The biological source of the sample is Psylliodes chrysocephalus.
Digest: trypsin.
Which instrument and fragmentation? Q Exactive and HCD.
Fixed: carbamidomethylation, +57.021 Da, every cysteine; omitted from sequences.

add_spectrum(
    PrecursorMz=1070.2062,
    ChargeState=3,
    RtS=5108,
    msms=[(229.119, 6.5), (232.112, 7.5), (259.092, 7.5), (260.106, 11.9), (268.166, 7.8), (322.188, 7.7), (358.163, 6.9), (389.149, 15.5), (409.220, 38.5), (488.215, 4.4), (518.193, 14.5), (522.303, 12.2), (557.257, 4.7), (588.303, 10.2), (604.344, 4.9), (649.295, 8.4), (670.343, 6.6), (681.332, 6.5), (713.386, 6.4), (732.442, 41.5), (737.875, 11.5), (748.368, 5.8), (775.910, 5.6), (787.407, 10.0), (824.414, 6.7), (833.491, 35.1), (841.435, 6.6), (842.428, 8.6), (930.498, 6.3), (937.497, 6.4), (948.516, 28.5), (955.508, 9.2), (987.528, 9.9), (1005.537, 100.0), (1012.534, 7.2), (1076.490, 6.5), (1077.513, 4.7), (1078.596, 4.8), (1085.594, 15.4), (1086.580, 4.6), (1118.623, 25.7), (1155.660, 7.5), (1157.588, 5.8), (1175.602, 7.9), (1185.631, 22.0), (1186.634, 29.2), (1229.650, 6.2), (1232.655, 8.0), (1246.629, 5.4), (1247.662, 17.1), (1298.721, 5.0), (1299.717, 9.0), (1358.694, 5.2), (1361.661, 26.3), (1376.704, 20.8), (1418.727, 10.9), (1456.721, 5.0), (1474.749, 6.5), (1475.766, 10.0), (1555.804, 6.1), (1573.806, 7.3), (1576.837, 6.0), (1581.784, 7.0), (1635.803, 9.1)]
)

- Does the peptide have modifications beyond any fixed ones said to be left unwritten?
  No, none to report.

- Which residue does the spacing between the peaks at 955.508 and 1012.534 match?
  The difference is 57.026, which corresponds to glycine (G), residue mass 57.021.

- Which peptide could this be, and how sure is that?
  LTAPTTQELGYADIVCVEELGDTPIISFR
ID confidence: secure

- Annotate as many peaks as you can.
  y9 (1005.537), y6 (732.442), y3 (409.220), y7 (833.491), y8 (948.516), b13 (1361.661), y10 (1118.623), y12 (1376.704), y11 (1247.662), internal CVE (389.149), internal CVEE (518.193), y4 (522.303), internal VC (260.106), y13 (1475.766), y9-H2O (987.528), b9 (955.508), y14 (1635.803), b8 (842.428), b11 (1175.602), b3-H2O (268.166), y2 (322.188), internal VC-CO (232.112), internal EE (259.092), b15 (1573.806), b10 (1012.534), internal VEE (358.163), b8-H2O (824.414), internal PTTQEL (670.343), b14 (1474.749), internal DI (229.119), b9-H2O (937.497), b7 (713.386), y8-H2O (930.498), y11-H2O (1229.650), b15-H2O (1555.804), b11-H2O (1157.588), b12 (1246.629), y12-H2O (1358.694), b14-H2O (1456.721), internal PTTQE (557.257), internal DIVC (488.215)